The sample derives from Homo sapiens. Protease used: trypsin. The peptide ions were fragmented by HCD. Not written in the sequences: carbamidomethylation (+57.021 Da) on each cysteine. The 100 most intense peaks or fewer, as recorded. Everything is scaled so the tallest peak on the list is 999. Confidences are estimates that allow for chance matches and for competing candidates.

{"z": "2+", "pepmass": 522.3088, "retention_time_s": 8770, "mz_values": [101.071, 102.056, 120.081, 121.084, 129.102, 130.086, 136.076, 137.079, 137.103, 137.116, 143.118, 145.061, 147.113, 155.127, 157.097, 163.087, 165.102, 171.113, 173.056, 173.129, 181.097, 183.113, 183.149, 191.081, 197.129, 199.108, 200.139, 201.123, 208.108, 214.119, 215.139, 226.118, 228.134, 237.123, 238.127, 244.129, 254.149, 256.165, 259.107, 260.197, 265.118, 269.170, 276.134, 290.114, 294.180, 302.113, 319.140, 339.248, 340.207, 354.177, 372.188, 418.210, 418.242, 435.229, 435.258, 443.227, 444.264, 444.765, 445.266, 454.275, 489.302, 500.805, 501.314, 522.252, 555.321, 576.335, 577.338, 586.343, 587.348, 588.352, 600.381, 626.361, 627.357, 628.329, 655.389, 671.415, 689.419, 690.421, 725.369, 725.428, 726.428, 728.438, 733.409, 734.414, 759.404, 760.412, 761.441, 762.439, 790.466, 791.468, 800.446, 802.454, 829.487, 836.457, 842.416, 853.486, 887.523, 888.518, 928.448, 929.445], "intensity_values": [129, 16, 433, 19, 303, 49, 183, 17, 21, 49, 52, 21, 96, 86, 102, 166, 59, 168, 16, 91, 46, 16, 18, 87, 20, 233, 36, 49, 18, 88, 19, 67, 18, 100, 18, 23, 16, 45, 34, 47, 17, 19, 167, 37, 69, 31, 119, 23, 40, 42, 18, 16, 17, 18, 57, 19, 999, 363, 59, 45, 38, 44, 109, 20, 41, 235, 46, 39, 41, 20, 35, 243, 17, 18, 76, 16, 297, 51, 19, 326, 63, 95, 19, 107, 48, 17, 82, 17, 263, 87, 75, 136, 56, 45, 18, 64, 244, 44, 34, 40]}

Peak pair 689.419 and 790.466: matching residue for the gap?
For a gap of 101.047, the match is threonine (T), with residue mass 101.048.

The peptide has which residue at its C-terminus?
K, lysine.

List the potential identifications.
(carb)-IPTISTQLK (0.99)

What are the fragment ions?
147.113 → y1
260.197 → y2
489.302 → y4
576.335 → y5
689.419 → y6
790.466 → y7
887.523 → y8
444.264 → y8^2
157.097 → b1
254.149 → b2
130.086 → y1-NH3
671.415 → y6-H2O
435.258 → y8-H2O^2
129.102 → a1
628.329 → int(PTISTQ)
101.071 → Imm-Q
444.765 → y8^2 iso1
445.266 → y8^2 iso2
577.338 → y5 iso1
690.421 → y6 iso1
791.468 → y7 iso1
888.518 → y8 iso1